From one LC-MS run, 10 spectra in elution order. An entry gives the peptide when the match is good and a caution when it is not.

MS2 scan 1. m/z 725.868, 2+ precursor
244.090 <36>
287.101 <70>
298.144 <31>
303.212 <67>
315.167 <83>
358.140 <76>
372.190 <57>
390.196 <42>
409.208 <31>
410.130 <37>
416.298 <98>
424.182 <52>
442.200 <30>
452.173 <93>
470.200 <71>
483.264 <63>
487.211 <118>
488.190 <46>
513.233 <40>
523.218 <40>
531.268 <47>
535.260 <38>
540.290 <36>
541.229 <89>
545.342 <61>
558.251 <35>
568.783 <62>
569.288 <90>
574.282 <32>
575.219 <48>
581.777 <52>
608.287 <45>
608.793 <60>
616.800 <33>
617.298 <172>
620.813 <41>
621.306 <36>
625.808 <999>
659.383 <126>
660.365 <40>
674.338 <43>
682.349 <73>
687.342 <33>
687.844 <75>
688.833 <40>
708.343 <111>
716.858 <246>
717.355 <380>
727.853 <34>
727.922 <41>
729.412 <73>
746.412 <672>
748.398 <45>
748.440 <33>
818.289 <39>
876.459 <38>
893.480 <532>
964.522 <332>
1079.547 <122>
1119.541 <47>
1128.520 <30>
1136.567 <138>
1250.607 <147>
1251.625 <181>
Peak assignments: 303.212 = y_2, 416.298 = y_3, 545.342 = y_4, 659.383 = y_5, 746.412 = y_6, 893.480 = y_7, 964.522 = y_8, 1079.547 = y_9, 1136.567 = y_10, 568.783 = y_10^2, 1250.607 = y_11, 625.808 = y_11^2, 682.349 = y_12^2, 315.167 = b_3, 372.190 = b_4, 487.211 = b_5, 558.251 = b_6, 876.459 = y_7-17, 531.268 = y_9-18^2, 1119.541 = y_10-17, 616.800 = y_11-18^2, 617.298 = y_11-17^2, 298.144 = b_3-17, 541.229 = b_6-17, 716.858 = precursor-18^2, 717.355 = precursor-17^2, 287.101 = int NGD
Match: SINGDAFSNEIKR [confident, 99%]
Mods: none | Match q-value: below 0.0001 | Neutral mass: 1449.721 Da

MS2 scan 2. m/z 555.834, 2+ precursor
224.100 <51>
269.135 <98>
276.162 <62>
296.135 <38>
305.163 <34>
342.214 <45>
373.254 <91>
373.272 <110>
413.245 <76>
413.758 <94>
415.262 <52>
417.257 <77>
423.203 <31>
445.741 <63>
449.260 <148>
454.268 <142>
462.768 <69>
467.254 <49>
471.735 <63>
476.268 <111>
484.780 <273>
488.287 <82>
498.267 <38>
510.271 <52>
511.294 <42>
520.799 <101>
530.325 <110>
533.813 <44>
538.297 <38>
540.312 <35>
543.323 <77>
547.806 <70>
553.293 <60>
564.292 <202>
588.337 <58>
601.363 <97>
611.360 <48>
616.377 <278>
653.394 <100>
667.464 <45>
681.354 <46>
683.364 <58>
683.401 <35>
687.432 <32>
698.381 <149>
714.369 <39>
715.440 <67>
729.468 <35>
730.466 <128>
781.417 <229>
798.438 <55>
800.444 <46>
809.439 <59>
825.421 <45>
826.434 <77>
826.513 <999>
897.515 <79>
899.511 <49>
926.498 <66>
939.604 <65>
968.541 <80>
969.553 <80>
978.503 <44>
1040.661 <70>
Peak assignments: 373.254 = y_3, 488.287 = y_4, 616.377 = y_5, 729.468 = y_6, 826.513 = y_7, 413.758 = y_7^2, 939.604 = y_8, 454.268 = int PLKD
Match: GNIPLKDVVR [confident, 99%]
Mods: none | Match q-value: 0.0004 | Neutral mass: 1109.653 Da

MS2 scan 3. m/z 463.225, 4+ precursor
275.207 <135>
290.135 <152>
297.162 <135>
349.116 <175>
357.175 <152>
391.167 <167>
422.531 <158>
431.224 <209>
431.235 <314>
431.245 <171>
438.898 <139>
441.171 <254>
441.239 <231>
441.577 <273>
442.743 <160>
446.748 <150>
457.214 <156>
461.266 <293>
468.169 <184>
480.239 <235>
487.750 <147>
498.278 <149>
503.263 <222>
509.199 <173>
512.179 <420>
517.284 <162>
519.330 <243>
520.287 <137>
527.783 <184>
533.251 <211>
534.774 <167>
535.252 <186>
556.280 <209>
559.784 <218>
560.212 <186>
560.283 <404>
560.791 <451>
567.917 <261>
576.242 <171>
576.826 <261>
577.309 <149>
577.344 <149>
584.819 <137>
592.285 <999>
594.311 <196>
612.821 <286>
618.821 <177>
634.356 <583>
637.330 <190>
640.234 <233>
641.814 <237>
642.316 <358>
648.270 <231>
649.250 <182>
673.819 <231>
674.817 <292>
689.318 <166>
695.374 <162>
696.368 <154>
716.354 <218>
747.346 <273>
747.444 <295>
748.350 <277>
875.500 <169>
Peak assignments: 275.207 = y_2, 534.774 = y_8^2, 592.285 = y_9^2, 673.819 = y_10^2, 747.346 = y_11^2, 357.175 = b_3, 560.283 = y_9-64^2, 641.814 = y_10-64^2, 642.316 = y_10-64^2 iso1
Match: IDQFYDM(+15.99)IEKEM(+15.99)KK [fairly confident, 90%]
Mods: oxidation on M7 and oxidation on M12 | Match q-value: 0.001 | Neutral mass: 1848.871 Da
Probable second peptide in the scan: SM(+15.99)NYQLDLMKK/3 at m/z 462.89, with 349.116 = b_3, 512.179 = b_4, 519.330 = y_4, 634.356 = y_5, 640.234 = b_5, 747.444 = y_6, 875.500 = y_7

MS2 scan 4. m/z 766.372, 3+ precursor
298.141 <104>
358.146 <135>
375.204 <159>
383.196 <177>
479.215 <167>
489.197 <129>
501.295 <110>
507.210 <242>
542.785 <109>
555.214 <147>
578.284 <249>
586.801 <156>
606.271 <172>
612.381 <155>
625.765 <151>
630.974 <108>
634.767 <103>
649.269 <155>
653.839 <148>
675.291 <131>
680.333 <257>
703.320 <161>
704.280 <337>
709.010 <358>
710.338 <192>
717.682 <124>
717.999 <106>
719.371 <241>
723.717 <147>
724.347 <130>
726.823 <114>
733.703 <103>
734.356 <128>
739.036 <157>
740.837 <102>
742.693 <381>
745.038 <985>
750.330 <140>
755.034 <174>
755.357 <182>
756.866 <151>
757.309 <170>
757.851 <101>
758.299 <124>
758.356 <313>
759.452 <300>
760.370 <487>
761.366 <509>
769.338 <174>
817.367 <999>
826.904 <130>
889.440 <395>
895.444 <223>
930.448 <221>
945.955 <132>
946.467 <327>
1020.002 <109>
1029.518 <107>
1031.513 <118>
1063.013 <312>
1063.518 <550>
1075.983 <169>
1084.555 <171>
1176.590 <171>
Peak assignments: 612.381 = y_5, 759.452 = y_6, 501.295 = y_8^2, 653.839 = y_11^2, 826.904 = y_14^2, 895.444 = y_15^2, 945.955 = y_16^2, 1063.013 = y_18^2, 709.010 = y_18^3, 742.693 = y_19^3, 1075.983 = b_19^2, 704.280 = b_13-18^2, 745.038 = precursor-64^3, 760.370 = precursor-18^3, 1063.518 = y_18^2 iso1
Match: ATSFTHAM(+15.99)QM(+15.99)GTEIFHSLKK [fairly confident, 90%]
Mods: oxidation on M8 and oxidation on M10 | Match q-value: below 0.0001 | Neutral mass: 2296.094 Da

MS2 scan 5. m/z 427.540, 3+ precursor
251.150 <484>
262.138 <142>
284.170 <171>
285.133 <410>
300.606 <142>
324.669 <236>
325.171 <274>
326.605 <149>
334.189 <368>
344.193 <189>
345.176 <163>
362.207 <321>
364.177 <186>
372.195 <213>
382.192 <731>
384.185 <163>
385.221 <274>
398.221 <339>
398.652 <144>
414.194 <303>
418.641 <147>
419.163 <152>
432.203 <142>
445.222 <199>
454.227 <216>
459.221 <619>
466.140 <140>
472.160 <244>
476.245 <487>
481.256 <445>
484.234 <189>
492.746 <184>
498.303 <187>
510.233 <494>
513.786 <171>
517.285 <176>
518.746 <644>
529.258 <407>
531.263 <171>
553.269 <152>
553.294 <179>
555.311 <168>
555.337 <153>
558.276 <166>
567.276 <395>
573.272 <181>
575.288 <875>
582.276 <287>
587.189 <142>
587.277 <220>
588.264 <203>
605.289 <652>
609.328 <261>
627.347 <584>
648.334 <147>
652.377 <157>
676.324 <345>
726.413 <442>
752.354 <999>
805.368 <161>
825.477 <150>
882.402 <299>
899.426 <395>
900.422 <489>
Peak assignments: 362.207 = y_3, 476.245 = y_4, 605.289 = y_5, 752.354 = y_6, 899.426 = y_7, 518.746 = y_8^2, 575.288 = y_9^2, 382.192 = b_3, 529.258 = b_4, 676.324 = b_5, 805.368 = b_6, 344.193 = y_3-18, 345.176 = y_3-17, 459.221 = y_4-17, 587.277 = y_5-18, 588.264 = y_5-17, 882.402 = y_7-17, 510.233 = y_8-17^2, 364.177 = b_3-18, 648.334 = a_5, 251.150 = int IH, 285.133 = int HF, 398.221 = int IHF, 432.203 = int HFF
Match: MIHFFENQSK [confident, 99%]
Mods: none | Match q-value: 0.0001 | Neutral mass: 1279.598 Da

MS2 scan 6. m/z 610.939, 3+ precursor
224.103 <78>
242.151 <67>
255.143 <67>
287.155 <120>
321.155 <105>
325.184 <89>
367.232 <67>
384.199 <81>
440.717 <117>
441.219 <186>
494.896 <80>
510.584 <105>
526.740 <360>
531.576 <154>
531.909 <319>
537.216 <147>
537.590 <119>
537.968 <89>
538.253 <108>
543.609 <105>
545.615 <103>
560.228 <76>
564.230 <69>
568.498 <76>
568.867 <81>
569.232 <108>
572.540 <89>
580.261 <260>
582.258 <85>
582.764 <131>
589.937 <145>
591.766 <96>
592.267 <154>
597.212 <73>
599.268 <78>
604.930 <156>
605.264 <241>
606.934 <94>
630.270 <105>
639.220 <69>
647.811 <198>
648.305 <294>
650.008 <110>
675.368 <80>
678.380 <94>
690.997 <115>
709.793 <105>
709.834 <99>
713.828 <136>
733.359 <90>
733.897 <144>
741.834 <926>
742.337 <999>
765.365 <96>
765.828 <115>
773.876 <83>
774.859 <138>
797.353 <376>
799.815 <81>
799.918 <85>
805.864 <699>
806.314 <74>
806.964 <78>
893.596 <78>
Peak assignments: 605.264 = y_5, 733.359 = y_6, 440.717 = y_7^2, 526.740 = y_9^2, 647.811 = y_11^2, 741.834 = y_13^2, 805.864 = y_14^2, 537.216 = b_5, 255.143 = y_2-17, 582.258 = y_10-18^2, 709.834 = y_13-64^2, 797.353 = y_14-17^2, 321.155 = a_3, 604.930 = precursor-18^3, 742.337 = y_13^2 iso1
Match: GYQGMIEGDFKEM(+15.99)GPR [fairly confident, 90%]
Mods: oxidation on M13 | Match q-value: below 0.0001 | Neutral mass: 1829.795 Da

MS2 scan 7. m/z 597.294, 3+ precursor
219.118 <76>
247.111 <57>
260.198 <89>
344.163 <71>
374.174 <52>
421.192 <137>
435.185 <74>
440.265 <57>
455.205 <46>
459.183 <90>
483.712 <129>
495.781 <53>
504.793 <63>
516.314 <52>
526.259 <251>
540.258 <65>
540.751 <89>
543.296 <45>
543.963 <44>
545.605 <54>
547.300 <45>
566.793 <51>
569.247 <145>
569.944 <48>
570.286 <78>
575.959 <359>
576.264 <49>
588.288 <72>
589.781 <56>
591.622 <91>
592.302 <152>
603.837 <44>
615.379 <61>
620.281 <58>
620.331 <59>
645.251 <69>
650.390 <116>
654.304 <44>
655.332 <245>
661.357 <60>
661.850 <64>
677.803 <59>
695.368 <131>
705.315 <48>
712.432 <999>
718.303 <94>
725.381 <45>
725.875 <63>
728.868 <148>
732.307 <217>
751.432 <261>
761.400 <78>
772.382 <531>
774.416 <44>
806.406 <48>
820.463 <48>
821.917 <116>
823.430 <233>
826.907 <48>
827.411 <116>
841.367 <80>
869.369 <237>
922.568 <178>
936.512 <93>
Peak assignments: 260.198 = y_2, 650.390 = y_5, 751.432 = y_6, 440.265 = y_7^2, 504.793 = y_8^2, 655.332 = y_11^2, 728.868 = y_12^2, 772.382 = y_13^2, 821.917 = y_14^2, 247.111 = b_2, 495.781 = y_8-18^2, 718.303 = b_7-64, 219.118 = a_2, 575.959 = precursor-64^3, 591.622 = precursor-17^3
Match: M(+15.99)VSFDADEKTYNLIK [confident, 99%]
Mods: oxidation on M1 | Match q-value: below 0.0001 | Neutral mass: 1788.860 Da

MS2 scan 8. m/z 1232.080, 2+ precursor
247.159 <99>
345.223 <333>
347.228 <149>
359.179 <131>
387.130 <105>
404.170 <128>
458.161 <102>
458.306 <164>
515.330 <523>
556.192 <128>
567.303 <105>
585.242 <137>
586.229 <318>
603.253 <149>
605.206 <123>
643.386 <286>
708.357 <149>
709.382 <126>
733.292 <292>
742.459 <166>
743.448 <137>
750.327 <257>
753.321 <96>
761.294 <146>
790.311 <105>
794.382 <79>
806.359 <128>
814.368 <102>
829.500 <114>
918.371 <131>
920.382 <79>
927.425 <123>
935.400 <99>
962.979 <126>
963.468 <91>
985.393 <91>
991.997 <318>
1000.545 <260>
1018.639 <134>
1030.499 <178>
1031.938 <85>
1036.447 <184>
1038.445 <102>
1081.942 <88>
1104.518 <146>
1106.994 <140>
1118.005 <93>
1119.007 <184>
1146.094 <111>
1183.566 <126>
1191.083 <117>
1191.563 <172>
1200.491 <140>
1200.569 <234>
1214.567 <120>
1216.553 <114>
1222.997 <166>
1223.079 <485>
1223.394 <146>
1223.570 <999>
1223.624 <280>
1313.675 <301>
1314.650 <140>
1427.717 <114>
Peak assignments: 345.223 = y_3, 458.306 = y_4, 515.330 = y_5, 643.386 = y_6, 742.459 = y_7, 1000.545 = y_9, 1313.675 = y_12, 1427.717 = y_13, 1030.499 = y_19^2, 603.253 = b_5, 750.327 = b_6, 935.400 = b_8, 1036.447 = b_9, 387.130 = b_3-17, 458.161 = b_4-17, 585.242 = b_5-18, 586.229 = b_5-17, 733.292 = b_6-17, 790.311 = b_7-17, 918.371 = b_8-17, 1223.079 = precursor-18^2, 1223.570 = precursor-17^2
Match: QQM(+15.99)AQFGQTNPTDEEVQGIVAR [confident, 99%]
Mods: oxidation on M3 | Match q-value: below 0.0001 | Neutral mass: 2462.145 Da

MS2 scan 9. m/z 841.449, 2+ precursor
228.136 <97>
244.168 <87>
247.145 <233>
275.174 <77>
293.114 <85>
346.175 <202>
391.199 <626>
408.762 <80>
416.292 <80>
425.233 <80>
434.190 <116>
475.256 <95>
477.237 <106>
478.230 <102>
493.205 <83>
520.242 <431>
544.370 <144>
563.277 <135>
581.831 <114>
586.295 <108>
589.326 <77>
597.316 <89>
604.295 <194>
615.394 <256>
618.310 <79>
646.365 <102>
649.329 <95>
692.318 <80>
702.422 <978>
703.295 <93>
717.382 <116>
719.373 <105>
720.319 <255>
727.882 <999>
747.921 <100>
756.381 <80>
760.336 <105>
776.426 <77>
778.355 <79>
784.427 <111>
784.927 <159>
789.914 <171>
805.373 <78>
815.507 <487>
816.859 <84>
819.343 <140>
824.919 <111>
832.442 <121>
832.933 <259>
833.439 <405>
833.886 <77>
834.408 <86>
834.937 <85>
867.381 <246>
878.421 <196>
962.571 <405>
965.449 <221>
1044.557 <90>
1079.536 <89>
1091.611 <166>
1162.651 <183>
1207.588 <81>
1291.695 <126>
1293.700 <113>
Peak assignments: 416.292 = y_3, 615.394 = y_5, 702.422 = y_6, 815.507 = y_7, 962.571 = y_8, 1091.611 = y_9, 1162.651 = y_10, 581.831 = y_10^2, 1291.695 = y_11, 646.365 = y_11^2, 727.882 = y_12^2, 784.427 = y_13^2, 228.136 = b_2, 391.199 = b_3, 520.242 = b_4, 720.319 = b_6, 867.381 = b_7, 719.373 = y_12-17^2, 703.295 = b_6-17, 832.442 = precursor-18^2, 832.933 = precursor-17^2, 293.114 = int YE, 477.237 = int LYEA, 784.927 = y_13^2 iso1, 833.439 = precursor-17^2 iso1
Match: NLYEAEFLSAQLKR [tentative, 50%]; or NLYEAEFLSAQIKR [tentative, 50%]
The I/L forms fit the peaks equally well.
Neutral mass: 1680.883 Da

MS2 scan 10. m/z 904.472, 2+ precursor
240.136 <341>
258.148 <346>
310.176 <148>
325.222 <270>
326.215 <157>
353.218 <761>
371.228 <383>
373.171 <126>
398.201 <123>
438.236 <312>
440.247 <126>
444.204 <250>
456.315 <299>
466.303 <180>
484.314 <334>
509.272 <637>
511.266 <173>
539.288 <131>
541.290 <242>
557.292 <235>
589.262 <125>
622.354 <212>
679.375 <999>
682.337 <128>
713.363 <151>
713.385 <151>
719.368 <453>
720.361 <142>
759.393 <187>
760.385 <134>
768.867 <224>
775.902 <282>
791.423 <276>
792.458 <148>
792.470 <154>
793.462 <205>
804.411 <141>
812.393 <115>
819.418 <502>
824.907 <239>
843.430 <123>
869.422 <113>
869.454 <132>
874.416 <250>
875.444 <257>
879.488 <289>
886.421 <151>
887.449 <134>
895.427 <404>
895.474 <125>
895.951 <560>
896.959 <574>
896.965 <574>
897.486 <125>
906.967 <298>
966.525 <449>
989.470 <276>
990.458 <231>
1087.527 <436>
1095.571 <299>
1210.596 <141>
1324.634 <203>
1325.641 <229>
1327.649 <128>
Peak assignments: 310.176 = y_2, 438.236 = y_3, 509.272 = y_4, 622.354 = y_5, 679.375 = y_6, 792.458 = y_7, 879.488 = y_8, 440.247 = y_8^2, 966.525 = y_9, 1095.571 = y_10, 1210.596 = y_11, 1324.634 = y_12, 719.368 = y_13^2, 775.902 = y_14^2, 819.418 = y_15^2, 258.148 = b_3, 371.228 = b_4, 484.314 = b_5, 713.385 = b_7, 539.288 = y_10-18^2, 240.136 = b_3-18, 353.218 = b_4-18, 466.303 = b_5-18, 456.315 = a_5, 895.474 = precursor-18^2, 895.951 = precursor-17^2, 1325.641 = y_12 iso1
Match: GISILNDESSLGLAQYK [confident, 99%]
Mods: none | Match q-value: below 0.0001 | Neutral mass: 1806.929 Da

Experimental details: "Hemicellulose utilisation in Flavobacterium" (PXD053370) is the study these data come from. The sample was prepared from Flavobacterium sp. F52. The sample: material: whole cells; medium: minimal A medium with glucose. The digesting enzyme was trypsin. The measurements were made on Orbitrap Fusion.